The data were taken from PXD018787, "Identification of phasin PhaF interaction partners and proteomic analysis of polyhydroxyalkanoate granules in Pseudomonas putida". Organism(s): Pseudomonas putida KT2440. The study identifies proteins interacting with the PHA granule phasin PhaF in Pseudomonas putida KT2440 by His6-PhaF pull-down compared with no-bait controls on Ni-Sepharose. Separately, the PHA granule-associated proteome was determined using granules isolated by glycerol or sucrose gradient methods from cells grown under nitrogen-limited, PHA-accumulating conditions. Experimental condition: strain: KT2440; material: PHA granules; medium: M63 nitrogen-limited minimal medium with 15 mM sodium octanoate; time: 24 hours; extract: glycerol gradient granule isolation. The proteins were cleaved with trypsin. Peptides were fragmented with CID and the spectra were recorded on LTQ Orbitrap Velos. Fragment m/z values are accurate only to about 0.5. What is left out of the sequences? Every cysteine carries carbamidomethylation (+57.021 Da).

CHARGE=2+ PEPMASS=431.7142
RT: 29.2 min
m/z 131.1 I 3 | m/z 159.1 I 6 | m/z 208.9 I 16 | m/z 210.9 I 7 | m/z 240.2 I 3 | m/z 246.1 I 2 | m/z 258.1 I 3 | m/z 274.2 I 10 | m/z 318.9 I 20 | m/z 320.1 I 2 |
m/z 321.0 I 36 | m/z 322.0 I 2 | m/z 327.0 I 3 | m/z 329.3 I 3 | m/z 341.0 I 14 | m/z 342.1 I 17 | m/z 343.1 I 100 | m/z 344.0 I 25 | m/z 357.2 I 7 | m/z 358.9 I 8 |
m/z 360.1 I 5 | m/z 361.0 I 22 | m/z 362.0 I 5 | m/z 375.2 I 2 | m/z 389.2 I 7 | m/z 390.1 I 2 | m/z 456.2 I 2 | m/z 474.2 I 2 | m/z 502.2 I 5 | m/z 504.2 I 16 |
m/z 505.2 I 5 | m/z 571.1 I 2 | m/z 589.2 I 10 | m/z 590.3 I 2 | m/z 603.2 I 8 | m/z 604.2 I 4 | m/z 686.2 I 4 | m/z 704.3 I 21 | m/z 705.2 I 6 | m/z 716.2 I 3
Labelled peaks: 343.1 -> b4-H2O; 361.0 -> b4; 704.3 -> y6; 589.2 -> b6 or y5; 274.2 -> y2 or b3; 389.2 -> y3; 705.2 -> y6 isotope; 159.1 -> b2; 502.2 -> y4; 362.0 -> b4 isotope; 686.2 -> y6-H2O; 131.1 -> a2; 474.2 -> b5; 390.1 -> y3 isotope; 456.2 -> b5-H2O; 246.1 -> a3
Shortlist:
* SADSLDVR | confident
Chemical formula: C34H59N11O15 | Precursor mass error: -6.2 ppm | Intensity explained: 49% | Bond coverage: 3 of 7 | Observed mass: 861.414 Da | Order taken from the database: S1-A2, D3-S4, D6-R8